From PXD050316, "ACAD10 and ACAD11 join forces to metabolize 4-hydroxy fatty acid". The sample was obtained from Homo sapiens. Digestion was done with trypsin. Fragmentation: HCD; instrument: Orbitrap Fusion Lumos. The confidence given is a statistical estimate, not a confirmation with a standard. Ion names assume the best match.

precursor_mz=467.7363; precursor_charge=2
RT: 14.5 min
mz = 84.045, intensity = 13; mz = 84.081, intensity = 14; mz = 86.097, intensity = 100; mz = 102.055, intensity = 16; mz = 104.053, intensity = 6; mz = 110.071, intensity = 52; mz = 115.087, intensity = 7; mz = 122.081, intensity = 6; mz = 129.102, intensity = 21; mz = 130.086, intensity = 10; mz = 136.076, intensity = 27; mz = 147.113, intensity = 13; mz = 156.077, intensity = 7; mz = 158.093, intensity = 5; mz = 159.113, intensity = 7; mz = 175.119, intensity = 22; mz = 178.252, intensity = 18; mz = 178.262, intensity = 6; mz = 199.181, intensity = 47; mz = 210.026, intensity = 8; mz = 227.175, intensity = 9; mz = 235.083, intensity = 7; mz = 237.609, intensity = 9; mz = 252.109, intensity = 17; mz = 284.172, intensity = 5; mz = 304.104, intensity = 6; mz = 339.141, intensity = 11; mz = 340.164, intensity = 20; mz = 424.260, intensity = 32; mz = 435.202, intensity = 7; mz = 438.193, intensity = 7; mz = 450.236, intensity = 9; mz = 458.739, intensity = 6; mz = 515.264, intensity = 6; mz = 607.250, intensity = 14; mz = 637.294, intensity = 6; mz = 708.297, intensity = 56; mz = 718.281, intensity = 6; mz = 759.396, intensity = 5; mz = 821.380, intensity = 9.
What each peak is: 147.113: y_1 +K | 435.202: y_3 +C[Carbamidomethyl]Q | 607.250: y_5 +GD | 708.297: y_6 +T | 821.380: y_7 +L | 227.175: b_2 +LL | 129.102: y_1-18 | 130.086: y_1-17 | 199.181: a_2 | 84.045: Q-17 immonium | 84.081: K-17 immonium | 86.097: L/I immonium
Candidate peptides:
- LLTGDC[Carbamidomethyl]QK [99%]
Elemental formula: C38H67N11O14S
Monoisotopic mass: 933.4590 Da
Explained intensity: 48%
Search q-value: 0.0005
Protein match: Glutamate-rich WD repeat-containing protein 1 (GRWD1, Q9BQ67)
Protein positions: 230-237
Neutral mass: 933.458 Da
Stretches of unproven order: G4-D5, C6-Q7